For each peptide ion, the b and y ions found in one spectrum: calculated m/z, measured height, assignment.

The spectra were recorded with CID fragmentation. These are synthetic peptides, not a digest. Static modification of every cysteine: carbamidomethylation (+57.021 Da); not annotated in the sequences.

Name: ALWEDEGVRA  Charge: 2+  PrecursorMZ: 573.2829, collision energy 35
185.128 4 b2
246.156 21 y2
345.224 4 y3
371.208 8 b3
402.246 12 y4
481.222 100 y8++
500.250 10 b4
528.759 49 b9++
531.289 8 y5
537.764 5 y9++
615.277 6 b5
646.315 23 y6
744.320 6 b6
775.358 24 y7
801.341 2 b7
900.410 19 b8
961.437 26 y8

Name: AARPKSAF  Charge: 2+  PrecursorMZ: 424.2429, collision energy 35
143.081 3 b2
166.086 36 y1
237.123 15 y2
262.669 9 b5++
299.183 40 b3
306.185 22 b6++
324.155 10 y3
341.703 100 b7++
353.206 5 y6++
388.724 12 y7++
396.235 6 b4
524.330 80 b5
549.303 25 y5
611.362 19 b6
682.399 28 b7
705.404 5 y6

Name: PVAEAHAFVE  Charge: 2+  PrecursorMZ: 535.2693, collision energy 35
197.128 12 b2
247.129 23 y2
268.166 4 b3
303.156 4 b6++
338.674 17 b7++
394.197 4 y3
397.208 7 b4
412.208 88 b8++
437.209 2 y8++
461.743 100 b9++
465.234 5 y4
468.245 3 b5
486.743 8 y9++
602.293 6 y5
605.304 14 b6
673.330 8 y6
676.341 16 b7
802.373 8 y7
823.410 54 b8
873.410 61 y8
922.478 39 b9
972.479 6 y9

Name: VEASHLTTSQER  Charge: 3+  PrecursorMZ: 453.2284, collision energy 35
229.118 11 b2
319.169 1 b6++
369.693 3 b7++
432.220 2 y3
486.249 2 y8++
519.252 3 y4
524.246 2 b5
529.765 2 y9++
565.283 100 y10++
620.300 9 y5
629.805 28 y11++
721.348 4 y6

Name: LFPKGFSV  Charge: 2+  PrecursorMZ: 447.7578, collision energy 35
261.160 43 b2
317.682 12 y6++
634.356 100 y6
777.429 1 b7

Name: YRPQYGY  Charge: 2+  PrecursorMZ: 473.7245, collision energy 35
182.081 50 y1
239.103 47 y2
320.172 20 b2
354.677 4 b5++
383.188 48 b6++
392.193 1 y6++
402.166 50 y3
417.224 3 b3
530.225 2 y4
545.283 63 b4
627.277 23 y5
708.346 74 b5
765.368 100 b6

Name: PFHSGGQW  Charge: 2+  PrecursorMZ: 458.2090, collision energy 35
205.097 45 y1
245.128 2 b2
292.135 2 b6++
333.156 9 y2
356.164 30 b7++
382.187 17 b3
390.177 3 y3
409.683 8 y7++
469.219 9 b4
526.241 7 b5
534.231 11 y5
583.262 12 b6
671.290 4 y6
711.321 100 b7
818.358 2 y7

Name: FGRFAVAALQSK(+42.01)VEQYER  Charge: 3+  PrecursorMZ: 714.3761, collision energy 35
304.162 19 y2
361.198 5 b3
362.667 1 y5++
375.208 1 b7++
410.727 9 b8++
412.201 3 y6++
467.225 71 y3
497.254 8 y7++
508.267 3 b4
531.298 20 b10++
540.770 26 y8++
574.814 26 b11++
579.304 6 b5
595.283 56 y4
604.799 12 y9++
659.867 47 b12++
661.341 16 y10++
678.372 14 b6
724.326 100 y5
732.378 3 y12++
749.409 10 b7
773.922 64 b14++
781.912 5 y13++
817.431 1 y14++
820.446 29 b8
823.394 79 y6
837.952 66 b15++
890.965 2 y15++
919.483 55 b16++
933.531 26 b9
984.005 95 b17++
993.500 25 y7
997.526 2 y17++
1061.589 17 b10
1080.532 40 y8
1148.621 5 b11
1208.591 12 y9
1318.727 2 b12
1321.675 1 y10

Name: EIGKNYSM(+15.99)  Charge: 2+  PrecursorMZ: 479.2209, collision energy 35
166.053 70 y1
243.134 18 b2
253.085 92 y2
358.158 62 y6++
396.698 2 b7++
414.700 4 y7++
416.149 25 y3
530.192 78 y4
658.286 9 y5
705.357 3 b6
715.308 100 y6
792.389 10 b7

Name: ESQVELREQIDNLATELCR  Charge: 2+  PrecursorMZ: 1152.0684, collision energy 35
448.234 8 y3
577.276 2 y4
678.324 3 y5
749.361 5 y6
809.404 3 y13++
842.437 4 b7
862.445 4 y7
865.946 34 y14++
930.468 3 y15++
971.479 4 b8
976.488 100 y8
980.002 2 y16++
1044.031 3 y17++
1087.547 27 y18++
1091.515 9 y9
1099.538 3 b9
1204.599 6 y10
1212.622 3 b10
1327.649 74 b11
1332.658 7 y11
1441.692 3 b12
1461.700 10 y12
1554.776 3 b13
1625.813 4 b14
1726.861 1 b15
1855.903 5 b16
1968.987 1 b17

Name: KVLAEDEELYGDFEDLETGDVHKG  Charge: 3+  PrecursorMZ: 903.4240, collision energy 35
328.684 2 b6++
341.193 11 y3
357.182 4 y7++
393.206 4 b7++
412.292 7 b4
421.704 5 y8++
440.262 12 y4
457.727 4 b8++
478.246 9 y9++
514.269 4 b9++
535.759 7 y10++
541.334 5 b5
555.289 11 y5
595.801 2 b10++
600.281 19 y11++
612.310 18 y6
624.311 12 b11++
656.361 11 b6
673.815 14 y12++
681.825 100 b12++
713.358 61 y7
731.328 18 y13++
755.359 12 b13++
759.839 14 y14++
785.404 11 b7
819.880 11 b14++
841.371 23 y15++
842.400 33 y8
877.394 18 b15++
914.447 14 b8
933.936 7 b16++
955.484 16 y9
962.434 7 y17++
998.457 7 b17++
1026.955 7 y18++
1027.531 33 b9
1048.981 4 b18++
1070.511 23 y10
1077.492 4 b19++
1084.469 9 y19++
1135.005 4 b20++
1148.990 7 y20++
1184.509 19 y21++
1190.594 30 b10
1199.554 16 y11
1241.051 37 y22++
1247.615 7 b11
1253.069 23 b22++
1290.585 32 y23++
1346.622 7 y12
1362.642 16 b12
1461.649 5 y13
1509.711 4 b13
1518.671 9 y14
1638.753 4 b14
1681.734 4 y15
1753.780 5 b15

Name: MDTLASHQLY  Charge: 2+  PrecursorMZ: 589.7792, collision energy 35
182.081 24 y1
247.075 9 b2
295.165 5 y2
348.122 11 b3
423.224 3 y3
442.700 11 b8++
461.206 19 b4
466.745 8 y8++
499.242 100 b9++
524.259 3 y9++
532.244 15 b5
560.283 9 y4
619.276 3 b6
647.315 27 y5
718.352 36 y6
756.334 5 b7
831.436 9 y7
884.393 20 b8
932.484 16 y8
997.477 96 b9
1047.510 3 y9

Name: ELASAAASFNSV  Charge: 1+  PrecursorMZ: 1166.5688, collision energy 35
401.203 1 b4
466.230 1 y4
472.240 2 b5
543.277 6 b6
553.262 4 y5
614.314 23 b7
624.299 20 y6
695.336 18 y7
701.346 18 b8
766.373 9 y8
848.415 18 b9
853.405 14 y9
924.442 8 y10
962.458 99 b10
1049.490 100 b11